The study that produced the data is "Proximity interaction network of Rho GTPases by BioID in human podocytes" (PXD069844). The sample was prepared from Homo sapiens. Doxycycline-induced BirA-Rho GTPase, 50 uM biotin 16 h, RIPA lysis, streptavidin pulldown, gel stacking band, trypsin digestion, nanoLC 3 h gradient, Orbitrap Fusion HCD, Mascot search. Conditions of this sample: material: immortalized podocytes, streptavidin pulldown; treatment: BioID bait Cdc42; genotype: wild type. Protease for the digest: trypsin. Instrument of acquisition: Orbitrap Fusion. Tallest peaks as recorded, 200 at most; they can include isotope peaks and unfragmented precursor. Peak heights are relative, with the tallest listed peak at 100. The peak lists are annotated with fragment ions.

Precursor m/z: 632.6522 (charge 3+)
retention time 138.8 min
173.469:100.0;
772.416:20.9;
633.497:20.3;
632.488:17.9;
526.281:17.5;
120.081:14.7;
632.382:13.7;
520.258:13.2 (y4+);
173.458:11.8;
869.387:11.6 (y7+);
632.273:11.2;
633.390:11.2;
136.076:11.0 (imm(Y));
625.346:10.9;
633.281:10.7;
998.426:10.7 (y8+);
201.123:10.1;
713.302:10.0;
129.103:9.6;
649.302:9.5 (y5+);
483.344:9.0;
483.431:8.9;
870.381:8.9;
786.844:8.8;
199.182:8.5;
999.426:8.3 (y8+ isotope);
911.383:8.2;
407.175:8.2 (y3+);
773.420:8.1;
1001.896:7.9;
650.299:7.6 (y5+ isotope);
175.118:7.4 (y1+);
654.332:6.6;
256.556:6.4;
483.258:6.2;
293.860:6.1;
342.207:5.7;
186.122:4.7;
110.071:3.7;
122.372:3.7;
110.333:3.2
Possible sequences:
* IGLSVSEVIEGYEIAC[Carboxymethyl]R | fairly high
PTMs: carboxymethylation on C16
Elemental formula: C82H134N20O29S
Calculated monoisotopic mass: 1894.9346 Da
Mass error: +0.1 ppm
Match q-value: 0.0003
Source protein: T-complex protein 1 subunit theta (CCT8, P50990)
Protein positions: 121-137
Species: Homo sapiens